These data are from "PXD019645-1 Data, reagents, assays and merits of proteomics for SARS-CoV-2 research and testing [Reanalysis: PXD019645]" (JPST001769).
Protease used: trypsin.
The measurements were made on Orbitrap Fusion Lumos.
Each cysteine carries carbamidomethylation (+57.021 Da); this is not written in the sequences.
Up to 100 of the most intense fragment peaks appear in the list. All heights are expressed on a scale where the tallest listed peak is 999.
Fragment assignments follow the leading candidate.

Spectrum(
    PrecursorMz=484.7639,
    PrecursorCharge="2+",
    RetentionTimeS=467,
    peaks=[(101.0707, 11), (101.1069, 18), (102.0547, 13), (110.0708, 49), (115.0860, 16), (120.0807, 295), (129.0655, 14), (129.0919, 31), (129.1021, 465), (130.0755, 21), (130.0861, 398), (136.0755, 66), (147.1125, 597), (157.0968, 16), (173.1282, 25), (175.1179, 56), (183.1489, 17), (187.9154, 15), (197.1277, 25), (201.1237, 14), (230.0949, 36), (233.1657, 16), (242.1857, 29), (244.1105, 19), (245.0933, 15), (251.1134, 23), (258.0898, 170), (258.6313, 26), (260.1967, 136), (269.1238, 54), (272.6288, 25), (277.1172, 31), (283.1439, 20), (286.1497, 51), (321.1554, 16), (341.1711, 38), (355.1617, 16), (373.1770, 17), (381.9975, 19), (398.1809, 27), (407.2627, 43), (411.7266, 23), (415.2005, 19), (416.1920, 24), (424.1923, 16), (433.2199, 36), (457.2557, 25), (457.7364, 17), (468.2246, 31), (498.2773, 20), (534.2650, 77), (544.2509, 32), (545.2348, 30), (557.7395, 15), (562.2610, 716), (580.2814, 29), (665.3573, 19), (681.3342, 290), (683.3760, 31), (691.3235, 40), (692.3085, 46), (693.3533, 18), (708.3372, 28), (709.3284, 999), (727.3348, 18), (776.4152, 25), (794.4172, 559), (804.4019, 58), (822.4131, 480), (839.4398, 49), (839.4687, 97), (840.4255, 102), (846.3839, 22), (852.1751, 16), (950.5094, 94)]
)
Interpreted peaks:
147.11: y1
260.20: y2
407.26: y3
683.38: y5
839.47: y6
286.15: b2
433.22: b3
562.26: b4
709.33: b5
822.41: b6
129.10: y1-18
130.09: y1-17
242.19: y2-18
411.73: y6-17^2
269.12: b2-17
416.19: b3-17
544.25: b4-18
545.23: b4-17
272.63: b4-18^2
691.32: b5-18
692.31: b5-17
804.40: b6-18
102.05: a1
534.27: a4
681.33: a5
794.42: a6
277.12: internal FE
101.11: imm(K)
120.08: imm(F)
Peptide candidates:
1. ERFEFLK	0.99
Elemental formula: C46H69N11O12; Precursor neutral mass: 967.513 Da